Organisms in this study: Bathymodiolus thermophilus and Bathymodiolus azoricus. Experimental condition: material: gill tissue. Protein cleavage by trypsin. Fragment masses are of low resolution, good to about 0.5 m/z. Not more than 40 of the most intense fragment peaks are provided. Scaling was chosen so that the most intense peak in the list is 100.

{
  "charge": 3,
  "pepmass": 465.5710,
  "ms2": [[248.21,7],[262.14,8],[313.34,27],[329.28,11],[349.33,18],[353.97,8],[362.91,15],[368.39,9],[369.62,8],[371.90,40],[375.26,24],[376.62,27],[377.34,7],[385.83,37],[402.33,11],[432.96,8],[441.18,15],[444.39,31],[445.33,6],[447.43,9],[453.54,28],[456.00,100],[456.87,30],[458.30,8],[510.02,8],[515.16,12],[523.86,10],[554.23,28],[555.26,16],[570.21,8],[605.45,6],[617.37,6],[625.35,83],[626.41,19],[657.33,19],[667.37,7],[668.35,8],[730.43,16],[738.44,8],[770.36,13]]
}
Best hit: GLHM(+15.99)DSLYITTK, strong, 90%
Mods: oxidation on M4 | Molecular formula: C61H99N15O20S | Calculated mass: 1393.6912 Da | Matched intensity: 35% | Neutral mass: 1393.691 Da
Assigned peaks: 625.35 [y5], 385.83 [b7^2], 313.34 [y5^2], 626.41 [y5 isotope], 657.33 [b6], 349.33 [y3], 770.36 [b7], 329.28 [b6^2], 523.86 [b9^2], 738.44 [y6], 458.30 [b8-H2O^2], 570.21 [b5], 248.21 [y2]